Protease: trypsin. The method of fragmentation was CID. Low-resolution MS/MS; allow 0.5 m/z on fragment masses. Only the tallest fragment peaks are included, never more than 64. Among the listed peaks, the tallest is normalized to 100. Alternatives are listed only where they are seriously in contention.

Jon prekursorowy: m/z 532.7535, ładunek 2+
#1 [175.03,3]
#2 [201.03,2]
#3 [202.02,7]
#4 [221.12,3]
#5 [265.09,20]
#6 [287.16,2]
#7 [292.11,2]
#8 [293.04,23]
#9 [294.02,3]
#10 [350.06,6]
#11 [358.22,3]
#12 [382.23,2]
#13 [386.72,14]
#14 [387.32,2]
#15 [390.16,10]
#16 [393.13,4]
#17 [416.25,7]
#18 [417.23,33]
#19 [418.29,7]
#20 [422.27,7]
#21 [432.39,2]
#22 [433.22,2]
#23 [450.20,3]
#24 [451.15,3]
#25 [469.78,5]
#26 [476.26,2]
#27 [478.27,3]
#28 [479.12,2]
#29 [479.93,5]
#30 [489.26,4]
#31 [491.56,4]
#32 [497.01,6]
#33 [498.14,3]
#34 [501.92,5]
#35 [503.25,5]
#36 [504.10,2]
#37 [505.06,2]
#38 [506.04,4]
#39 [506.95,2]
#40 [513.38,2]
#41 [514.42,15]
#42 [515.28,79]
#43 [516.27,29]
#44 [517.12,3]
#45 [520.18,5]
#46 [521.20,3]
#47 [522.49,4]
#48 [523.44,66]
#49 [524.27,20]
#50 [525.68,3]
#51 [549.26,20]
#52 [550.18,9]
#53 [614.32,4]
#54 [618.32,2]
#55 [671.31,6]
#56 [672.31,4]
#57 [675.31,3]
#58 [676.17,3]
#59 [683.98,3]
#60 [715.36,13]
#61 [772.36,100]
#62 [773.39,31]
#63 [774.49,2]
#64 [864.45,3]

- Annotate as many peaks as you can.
  772.36 is y7 | 523.44 is parent-H2O²⁺ | 773.39 is y7 iso1 | 293.04 is b2 | 265.09 is a2 | 386.72 is y7²⁺ | 715.36 is y6 | 390.16 is y3 | 350.06 is b3 | 489.26 is y4 | 675.31 is b6 | 175.03 is y1 | 618.32 is y5

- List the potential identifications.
  YEGPEVNTR
Est. probability: 0.99

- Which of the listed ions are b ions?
  b2, b3 and b6.